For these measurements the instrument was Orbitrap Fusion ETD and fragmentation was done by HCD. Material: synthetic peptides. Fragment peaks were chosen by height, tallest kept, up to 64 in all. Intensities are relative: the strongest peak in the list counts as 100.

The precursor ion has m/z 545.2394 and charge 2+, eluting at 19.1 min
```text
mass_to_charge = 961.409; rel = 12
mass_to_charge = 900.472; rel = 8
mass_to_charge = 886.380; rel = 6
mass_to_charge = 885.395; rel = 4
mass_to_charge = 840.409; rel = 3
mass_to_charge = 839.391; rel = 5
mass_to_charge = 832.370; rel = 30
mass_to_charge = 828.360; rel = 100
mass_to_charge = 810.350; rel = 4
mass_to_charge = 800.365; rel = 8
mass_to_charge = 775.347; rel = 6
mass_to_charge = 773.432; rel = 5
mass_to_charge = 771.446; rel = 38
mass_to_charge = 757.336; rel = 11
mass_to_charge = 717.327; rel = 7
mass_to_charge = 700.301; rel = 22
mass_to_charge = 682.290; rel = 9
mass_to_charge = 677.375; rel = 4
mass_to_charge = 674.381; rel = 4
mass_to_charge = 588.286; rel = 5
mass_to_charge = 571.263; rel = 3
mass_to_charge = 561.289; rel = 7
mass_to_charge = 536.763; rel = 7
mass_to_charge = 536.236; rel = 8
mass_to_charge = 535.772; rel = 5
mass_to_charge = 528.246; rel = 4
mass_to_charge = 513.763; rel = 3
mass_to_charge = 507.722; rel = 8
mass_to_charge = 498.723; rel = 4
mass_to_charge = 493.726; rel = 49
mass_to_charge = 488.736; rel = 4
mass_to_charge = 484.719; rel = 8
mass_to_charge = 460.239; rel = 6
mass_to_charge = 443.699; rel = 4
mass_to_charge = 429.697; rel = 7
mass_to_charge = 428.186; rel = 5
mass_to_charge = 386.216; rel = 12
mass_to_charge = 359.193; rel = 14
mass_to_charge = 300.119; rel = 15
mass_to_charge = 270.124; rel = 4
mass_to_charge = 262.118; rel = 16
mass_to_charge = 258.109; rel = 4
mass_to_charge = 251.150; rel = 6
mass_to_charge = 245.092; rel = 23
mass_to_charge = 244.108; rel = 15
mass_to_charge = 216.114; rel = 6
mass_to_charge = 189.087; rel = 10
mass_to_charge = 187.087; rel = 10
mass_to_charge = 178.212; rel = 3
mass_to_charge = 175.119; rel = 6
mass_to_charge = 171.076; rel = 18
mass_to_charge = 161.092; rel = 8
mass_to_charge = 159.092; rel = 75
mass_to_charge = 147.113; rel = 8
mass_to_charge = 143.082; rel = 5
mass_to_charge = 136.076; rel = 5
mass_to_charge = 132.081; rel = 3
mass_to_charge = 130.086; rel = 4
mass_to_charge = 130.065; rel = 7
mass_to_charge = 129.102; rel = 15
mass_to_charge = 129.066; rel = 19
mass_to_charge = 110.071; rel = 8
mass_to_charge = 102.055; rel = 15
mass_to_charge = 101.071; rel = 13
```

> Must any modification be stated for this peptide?
None.

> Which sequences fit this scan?
GAEGGRGDAGWG
Estimated confidence: secure
Also possible: -

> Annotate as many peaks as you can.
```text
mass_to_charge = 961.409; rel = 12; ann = y10
mass_to_charge = 900.472; rel = 8; ann = none
mass_to_charge = 886.380; rel = 6; ann = none
mass_to_charge = 885.395; rel = 4; ann = none
mass_to_charge = 840.409; rel = 3; ann = none
mass_to_charge = 839.391; rel = 5; ann = none
mass_to_charge = 832.370; rel = 30; ann = y9
mass_to_charge = 828.360; rel = 100; ann = b10
mass_to_charge = 810.350; rel = 4; ann = b10-H2O
mass_to_charge = 800.365; rel = 8; ann = a10
mass_to_charge = 775.347; rel = 6; ann = y8
mass_to_charge = 773.432; rel = 5; ann = none
mass_to_charge = 771.446; rel = 38; ann = none
mass_to_charge = 757.336; rel = 11; ann = y8-H2O
mass_to_charge = 717.327; rel = 7; ann = none
mass_to_charge = 700.301; rel = 22; ann = b8
mass_to_charge = 682.290; rel = 9; ann = b8-H2O
mass_to_charge = 677.375; rel = 4; ann = none
mass_to_charge = 674.381; rel = 4; ann = none
mass_to_charge = 588.286; rel = 5; ann = none
mass_to_charge = 571.263; rel = 3; ann = none
mass_to_charge = 561.289; rel = 7; ann = none
mass_to_charge = 536.763; rel = 7; ann = none
mass_to_charge = 536.236; rel = 8; ann = precursor-H2O^2
mass_to_charge = 535.772; rel = 5; ann = none
mass_to_charge = 528.246; rel = 4; ann = b6
mass_to_charge = 513.763; rel = 3; ann = none
mass_to_charge = 507.722; rel = 8; ann = b11^2
mass_to_charge = 498.723; rel = 4; ann = b11-H2O^2
mass_to_charge = 493.726; rel = 49; ann = none
mass_to_charge = 488.736; rel = 4; ann = none
mass_to_charge = 484.719; rel = 8; ann = none
mass_to_charge = 460.239; rel = 6; ann = none
mass_to_charge = 443.699; rel = 4; ann = none
mass_to_charge = 429.697; rel = 7; ann = none
mass_to_charge = 428.186; rel = 5; ann = none
mass_to_charge = 386.216; rel = 12; ann = none
mass_to_charge = 359.193; rel = 14; ann = none
mass_to_charge = 300.119; rel = 15; ann = none
mass_to_charge = 270.124; rel = 4; ann = none
mass_to_charge = 262.118; rel = 16; ann = y2
mass_to_charge = 258.109; rel = 4; ann = b3
mass_to_charge = 251.150; rel = 6; ann = none
mass_to_charge = 245.092; rel = 23; ann = none
mass_to_charge = 244.108; rel = 15; ann = y2-H2O
mass_to_charge = 216.114; rel = 6; ann = none
mass_to_charge = 189.087; rel = 10; ann = none
mass_to_charge = 187.087; rel = 10; ann = none
mass_to_charge = 178.212; rel = 3; ann = none
mass_to_charge = 175.119; rel = 6; ann = none
mass_to_charge = 171.076; rel = 18; ann = none
mass_to_charge = 161.092; rel = 8; ann = none
mass_to_charge = 159.092; rel = 75; ann = imm. W
mass_to_charge = 147.113; rel = 8; ann = none
mass_to_charge = 143.082; rel = 5; ann = none
mass_to_charge = 136.076; rel = 5; ann = none
mass_to_charge = 132.081; rel = 3; ann = none
mass_to_charge = 130.086; rel = 4; ann = none
mass_to_charge = 130.065; rel = 7; ann = none
mass_to_charge = 129.102; rel = 15; ann = none
mass_to_charge = 129.066; rel = 19; ann = b2
mass_to_charge = 110.071; rel = 8; ann = none
mass_to_charge = 102.055; rel = 15; ann = imm. E
mass_to_charge = 101.071; rel = 13; ann = a2
```

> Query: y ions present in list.
y2, y8, y9 and y10.

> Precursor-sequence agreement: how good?
Theoretical m/z = 545.2390, thus error = +0.7 ppm.

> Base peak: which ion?
Identity of m/z 828.360: b10 - the first 10 residues (GAEGGRGDAG), charge 1+.